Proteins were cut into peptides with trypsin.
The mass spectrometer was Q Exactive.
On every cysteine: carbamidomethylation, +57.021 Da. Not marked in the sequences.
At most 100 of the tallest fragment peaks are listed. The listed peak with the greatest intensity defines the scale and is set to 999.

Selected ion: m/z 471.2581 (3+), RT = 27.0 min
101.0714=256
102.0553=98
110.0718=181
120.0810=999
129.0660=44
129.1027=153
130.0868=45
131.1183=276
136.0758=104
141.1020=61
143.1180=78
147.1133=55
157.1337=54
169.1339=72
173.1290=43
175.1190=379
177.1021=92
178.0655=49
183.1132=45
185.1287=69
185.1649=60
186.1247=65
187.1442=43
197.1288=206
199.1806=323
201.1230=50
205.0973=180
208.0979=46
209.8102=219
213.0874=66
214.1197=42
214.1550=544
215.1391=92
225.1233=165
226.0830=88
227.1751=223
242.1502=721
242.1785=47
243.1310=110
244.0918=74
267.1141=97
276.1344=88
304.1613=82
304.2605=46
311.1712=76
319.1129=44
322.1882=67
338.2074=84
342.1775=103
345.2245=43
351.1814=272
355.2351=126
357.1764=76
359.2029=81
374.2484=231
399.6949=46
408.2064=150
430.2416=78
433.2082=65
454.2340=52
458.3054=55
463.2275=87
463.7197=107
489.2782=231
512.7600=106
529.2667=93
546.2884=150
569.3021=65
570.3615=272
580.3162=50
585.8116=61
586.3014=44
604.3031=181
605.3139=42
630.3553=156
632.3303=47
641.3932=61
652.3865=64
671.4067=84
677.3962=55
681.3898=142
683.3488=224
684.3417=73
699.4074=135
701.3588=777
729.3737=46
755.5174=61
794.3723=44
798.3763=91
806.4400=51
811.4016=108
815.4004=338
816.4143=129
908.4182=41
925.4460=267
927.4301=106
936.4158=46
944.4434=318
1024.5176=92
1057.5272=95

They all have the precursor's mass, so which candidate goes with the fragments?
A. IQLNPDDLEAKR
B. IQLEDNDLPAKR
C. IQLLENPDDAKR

C

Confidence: 0.99
Annotation:
imm Q	101.0714
imm E	102.0553
y1	175.1190
int. LL-CO	199.1806
int. PD	213.0874
a2	214.1550
b2-NH3	225.1233
int. EN-H2O	226.0830
int. LL	227.1751
b2	242.1502
int. EN	244.0918
b3-NH3	338.2074
y6-H2O²⁺	342.1775
y6²⁺	351.1814
b3	355.2351
int. LEN	357.1764
y3	374.2484
y7-NH3²⁺	399.6949
y7²⁺	408.2064
y8-H2O²⁺	463.7197
y4	489.2782
y9²⁺	529.2667
y10²⁺	585.8116
y5	604.3031
y6-H2O	683.3488
y6	701.3588
y7-NH3	798.3763
y7	815.4004
y8	944.4434
y9	1057.5272